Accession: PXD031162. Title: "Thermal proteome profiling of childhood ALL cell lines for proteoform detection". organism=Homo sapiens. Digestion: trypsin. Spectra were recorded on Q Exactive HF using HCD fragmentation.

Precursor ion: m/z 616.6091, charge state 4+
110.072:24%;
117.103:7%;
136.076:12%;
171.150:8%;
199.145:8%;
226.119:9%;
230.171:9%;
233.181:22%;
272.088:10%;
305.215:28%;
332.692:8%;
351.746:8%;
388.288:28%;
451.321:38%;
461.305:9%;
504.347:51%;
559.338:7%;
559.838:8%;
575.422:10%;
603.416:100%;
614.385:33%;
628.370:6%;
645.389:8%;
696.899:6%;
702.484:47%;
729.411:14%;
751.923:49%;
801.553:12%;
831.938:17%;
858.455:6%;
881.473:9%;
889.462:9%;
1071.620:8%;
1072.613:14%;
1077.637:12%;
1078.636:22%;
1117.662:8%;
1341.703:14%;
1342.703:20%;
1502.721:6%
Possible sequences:
1) K[TMTpro]AVVVC[Carbamidomethyl]PK[TMTpro]DEDYK[TMTpro] - 98%
PTMs: a TMTpro tag on K1, carbamidomethylation on C6, a TMTpro tag on K8 and a TMTpro tag on K13
Formula: C92[13C]21H186N20[15N]6O31S
Monoisotopic mass: 2462.4025 Da
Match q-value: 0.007
Protein: Heterogeneous nuclear ribonucleoprotein U (HNRNPU, Q00839)
Location: 602-614
Measured neutral mass: 2462.407 Da
Stretches of unproven order: K1-A2, P7-D9
Peak assignments: imm Y at 136.08, VV-28 internal at 171.15, VV internal at 199.15, cleaved tag at 305.22, b4^2 at 351.75, y1 at 451.32, b2 at 504.35, a3 at 575.42, b3 at 603.42, y2 at 614.39, PK[TMTpro]D internal at 645.39, b4 at 702.48, y3 at 729.41, y7^2 at 751.92, b5 at 801.55, y8^2 at 831.94, y4 at 858.46, y9^2 at 881.47, PK[TMTpro]DED internal at 889.46